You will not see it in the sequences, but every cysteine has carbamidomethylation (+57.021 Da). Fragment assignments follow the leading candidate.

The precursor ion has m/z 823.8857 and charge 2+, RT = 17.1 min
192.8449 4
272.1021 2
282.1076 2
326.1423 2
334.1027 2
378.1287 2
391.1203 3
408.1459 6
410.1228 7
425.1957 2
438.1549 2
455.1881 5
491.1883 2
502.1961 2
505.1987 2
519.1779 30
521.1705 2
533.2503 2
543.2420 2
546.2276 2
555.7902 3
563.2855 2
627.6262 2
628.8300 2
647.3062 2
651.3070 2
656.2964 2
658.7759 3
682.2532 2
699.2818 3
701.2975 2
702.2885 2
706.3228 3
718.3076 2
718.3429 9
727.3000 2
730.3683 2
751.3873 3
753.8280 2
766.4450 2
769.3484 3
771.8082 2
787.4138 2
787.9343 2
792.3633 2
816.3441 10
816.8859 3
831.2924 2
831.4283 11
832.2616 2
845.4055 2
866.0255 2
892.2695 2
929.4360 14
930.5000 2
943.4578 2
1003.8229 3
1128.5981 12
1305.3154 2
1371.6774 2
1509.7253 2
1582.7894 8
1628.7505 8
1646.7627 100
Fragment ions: 647.3062 [y_6], 718.3429 [y_7], 831.4283 [y_8], 930.5000 [y_9], 1128.5981 [y_11], 628.8300 [y_12++], 334.1027 [b_3], 391.1203 [b_4], 519.1779 [b_5], 816.3441 [b_8], 929.4360 [b_9], 555.7902 [y_11-H2O++], 455.1881 [b_5-CH4SO], 699.2818 [b_7-H2O], 491.1883 [a_5], 1646.7627 [precursor]
Peptide matches:
1) M(ox)EGGQPTVIANTEGAR (confidence 90%)
Elemental formula: C66H111N21O26S
Theoretical neutral mass: 1645.7730 Da
Backbone bonds with an ion: 7 of 15
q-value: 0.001
Order not fixed by the main ion series: M1-G3, P6-T7, N11-R16

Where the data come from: Digested with trypsin.